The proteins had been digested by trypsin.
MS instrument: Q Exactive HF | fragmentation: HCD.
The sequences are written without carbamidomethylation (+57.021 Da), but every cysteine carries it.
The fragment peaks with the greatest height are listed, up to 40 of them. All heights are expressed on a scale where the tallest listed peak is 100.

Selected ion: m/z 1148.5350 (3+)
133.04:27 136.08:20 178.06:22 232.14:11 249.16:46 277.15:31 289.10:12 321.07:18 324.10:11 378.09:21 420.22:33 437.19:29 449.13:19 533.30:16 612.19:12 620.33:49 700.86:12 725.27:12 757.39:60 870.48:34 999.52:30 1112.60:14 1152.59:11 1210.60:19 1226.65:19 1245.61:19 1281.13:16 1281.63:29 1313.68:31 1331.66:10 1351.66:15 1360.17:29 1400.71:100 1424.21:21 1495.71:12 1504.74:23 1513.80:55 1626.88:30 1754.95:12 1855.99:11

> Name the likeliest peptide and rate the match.
IYCCGAGTAADTDMTTQLISSNLELHSLSTGR
Certainty: near certain, 99%

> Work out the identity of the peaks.
232.14 → y2 +GR
420.22 → y4 +ST
533.30 → y5 +L
620.33 → y6 +S
757.39 → y7 +H
870.48 → y8 +L
999.52 → y9 +E
1112.60 → y10 +L
1226.65 → y11 +N
1313.68 → y12 +S
1400.71 → y13 +S
700.86 → y13++
1513.80 → y14 +I
1626.88 → y15 +L
1754.95 → y16 +Q
1855.99 → y17 +T
1152.59 → y21++
1245.61 → y23++ +AD
1281.13 → y24++ +A
1331.66 → y25++ +T
1360.17 → y26++ +G
277.15 → b2 +IY
437.19 → b3 +C
725.27 → b6 +CGA
1351.66 → y26-NH3++
249.16 → a2
289.10 → internal CGA
321.07 → internal CC
324.10 → internal YC
378.09 → internal CCG
449.13 → internal CCGA
133.04 → C(cam) immonium
136.08 → Y immonium
1281.63 → y24++ 13C

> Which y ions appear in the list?
y2, y4, y5, y6, y7, y8, y9, y10, y11, y12, y13, y14, y15, y16, y17, y21, y23, y24, y25 and y26.

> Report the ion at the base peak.
What appears at m/z 1400.71 is y13, namely the last 13 residues (SSNLELHSLSTGR), charge 1+.